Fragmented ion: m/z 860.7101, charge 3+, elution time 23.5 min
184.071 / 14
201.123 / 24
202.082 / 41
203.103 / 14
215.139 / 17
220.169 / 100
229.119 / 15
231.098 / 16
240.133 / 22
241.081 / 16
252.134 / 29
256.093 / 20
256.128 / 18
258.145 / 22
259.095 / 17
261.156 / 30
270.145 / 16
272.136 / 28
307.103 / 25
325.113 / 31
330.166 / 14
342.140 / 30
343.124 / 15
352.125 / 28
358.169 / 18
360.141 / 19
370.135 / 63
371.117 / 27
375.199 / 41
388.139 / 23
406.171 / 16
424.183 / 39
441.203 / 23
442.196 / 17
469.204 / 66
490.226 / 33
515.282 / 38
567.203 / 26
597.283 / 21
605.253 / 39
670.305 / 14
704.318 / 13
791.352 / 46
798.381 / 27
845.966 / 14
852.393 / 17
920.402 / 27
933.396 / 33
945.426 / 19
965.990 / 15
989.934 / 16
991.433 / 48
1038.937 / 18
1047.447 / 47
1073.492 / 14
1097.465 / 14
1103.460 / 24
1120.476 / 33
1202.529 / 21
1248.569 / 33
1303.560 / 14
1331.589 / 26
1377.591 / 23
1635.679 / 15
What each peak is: 469.204 -> b5-H2O; 370.135 -> b4-H2O; 991.433 -> y9; 1047.447 -> y18^2; 791.352 -> y7; 202.082 -> int SN; 375.199 -> y3; 605.253 -> y5; 933.396 -> y16^2; 1248.569 -> y11; 1120.476 -> y10; 490.226 -> y4; 261.156 -> y2; 920.402 -> y8; 371.117 -> b4-NH3; 1103.460 -> b20^2; 201.123 -> int DI-CO; 388.139 -> b4; 240.133 -> int EK-H2O; 258.145 -> int EK; 256.093 -> b3-H2O; 360.141 -> int TEE; 945.426 -> b9; 358.169 -> y3-NH3; 1038.937 -> y18-NH3^2; 215.139 -> int IT; 231.098 -> int TE; 989.934 -> y17^2; 1635.679 -> y14; 229.119 -> int DI; 330.166 -> int DIT; 184.071 -> int SN-H2O; 203.103 -> int TE-CO; 704.318 -> y6
Rank 1: EGSNVDITEEEEKEAESVDDNNK
Reliability: 0.99
PTMs: none; Calculated monoisotopic mass: 2579.0995 Da; Error: +3.5 ppm; Matched intensity: 56%; Cleavages seen: 15 of 22; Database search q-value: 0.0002; Protein: Plasmodium RESA N-terminal domain-containing protein (PF3D7_0401800, Q8I207); Species: Plasmodium falciparum

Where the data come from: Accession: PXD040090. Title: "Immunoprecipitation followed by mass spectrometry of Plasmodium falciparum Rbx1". Taxon: Plasmodium falciparum 3D7. Experimental condition: genotype: episomal PfRbx1-myc expression; treatment: Myc-Trap immunoprecipitation; extract: anti-Myc immunoprecipitate eluate. Digestion protease: trypsin. Instrument and fragmentation method: Q Exactive HF, HCD.